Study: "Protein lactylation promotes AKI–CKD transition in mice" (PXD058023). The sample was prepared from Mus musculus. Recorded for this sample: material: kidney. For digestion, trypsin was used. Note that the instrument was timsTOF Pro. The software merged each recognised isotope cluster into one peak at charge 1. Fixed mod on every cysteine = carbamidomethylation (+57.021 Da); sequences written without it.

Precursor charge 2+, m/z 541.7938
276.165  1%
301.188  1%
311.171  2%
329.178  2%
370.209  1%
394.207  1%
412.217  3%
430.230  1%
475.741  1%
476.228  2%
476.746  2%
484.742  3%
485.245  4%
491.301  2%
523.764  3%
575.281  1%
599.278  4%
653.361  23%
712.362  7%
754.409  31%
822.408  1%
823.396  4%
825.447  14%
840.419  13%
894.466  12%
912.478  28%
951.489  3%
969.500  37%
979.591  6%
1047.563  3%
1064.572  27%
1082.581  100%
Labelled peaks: y2 +TR 276.165; y4 +YK(+86.04) 653.361; y5 +T 754.409; y6 +A 825.447; y7 +S 912.478; y8 +G 969.500; b4 329.178; b5 +T 430.230; y7-H2O 894.466; y8-H2O 951.489; b4-H2O 311.171; b5-H2O 412.217; b6-H2O 575.281; a4 301.188; p 1082.581
Match: IGSATYK(+86.04)TR
Confidence in the match: 90%
Modifications: hydroxyisobutyrylation on K7
Elemental formula: C47H79N13O16
Precursor error: -3.4 ppm
Cleavages seen: 6 of 8
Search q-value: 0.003
Source protein: Glyoxylate reductase/hydroxypyruvate reductase (Grhpr, Q91Z53)
Residues: 294-302
Measured neutral mass: 1081.573 Da
Cleavage: one end was not made by the enzyme